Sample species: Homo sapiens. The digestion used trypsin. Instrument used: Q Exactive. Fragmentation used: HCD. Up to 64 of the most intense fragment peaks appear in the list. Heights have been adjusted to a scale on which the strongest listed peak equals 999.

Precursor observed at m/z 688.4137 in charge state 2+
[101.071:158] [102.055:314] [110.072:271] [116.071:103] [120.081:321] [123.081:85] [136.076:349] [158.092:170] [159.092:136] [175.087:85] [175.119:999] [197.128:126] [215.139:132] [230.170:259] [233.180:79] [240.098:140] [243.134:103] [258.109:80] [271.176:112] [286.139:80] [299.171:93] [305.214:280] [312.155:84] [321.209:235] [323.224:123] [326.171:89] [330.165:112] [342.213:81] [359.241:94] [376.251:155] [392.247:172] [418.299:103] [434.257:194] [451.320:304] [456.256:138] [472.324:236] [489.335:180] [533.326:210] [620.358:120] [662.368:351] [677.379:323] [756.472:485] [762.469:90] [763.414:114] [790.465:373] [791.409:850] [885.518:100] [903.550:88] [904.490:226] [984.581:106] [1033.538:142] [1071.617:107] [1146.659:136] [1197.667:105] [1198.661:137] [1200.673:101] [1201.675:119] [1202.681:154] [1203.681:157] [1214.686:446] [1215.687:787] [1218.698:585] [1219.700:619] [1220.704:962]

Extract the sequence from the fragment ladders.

Precursor m/z 688.4137, charge 2+, neutral mass 1374.813 Da.

We read the y series from the C-terminus, starting from water plus a proton (19.018):
y1 175.119: +156.101 = R
y3 359.241: +184.122 = perhaps A + L/I (order unknown)
y ion 756.472: +397.231 = a stretch that the mass alone does not identify
y ion 885.518: +129.046 = E
y ion 984.581: +99.063 = V
Going from the last y ion to the whole peptide (MH+): 391.24 = S with the terminal +304.21

b series, read from the N-terminus, beginning at a proton (1.007):
b1 392.247: +391.240 = S with the terminal +304.21
b3 620.358: +228.111 = perhaps D + L/I, or E + V, or M + P (order unknown)
b4 677.379: +57.021 = G
b5 790.465: +113.086 = L/I
b6 903.550: +113.085 = L/I

Between the cleavages of b 903.550 and y 359.241, by the precursor mass: 114.04 = N

Putting the steps together: (+304.21)-SVEGLLN<184.122>R. This is not a full sequence. L stands for leucine or isoleucine, which have the same mass.

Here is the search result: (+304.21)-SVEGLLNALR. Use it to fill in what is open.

- AL: calculated 184.121, observed 184.122
Calculated mass 1374.816 Da; observed 1374.813 Da.

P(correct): 99%
Assigned peaks: 102.055 Imm-E | 158.092 y(1)-NH3 | 175.119 y(1) | 271.176 y(2)-NH3 | 286.139 int VEG | 299.171 int LNA | 305.214 tag ion | 342.213 y(3)-NH3 | 359.241 y(3) | 392.247 b(1) | 434.257 y(8)-H2O^2 | 456.256 y(4)-NH3 | 620.358 b(3) | 677.379 b(4) | 756.472 y(7) | 762.469 a(5) | 790.465 b(5) | 885.518 y(8) | 903.550 b(6) | 984.581 y(9)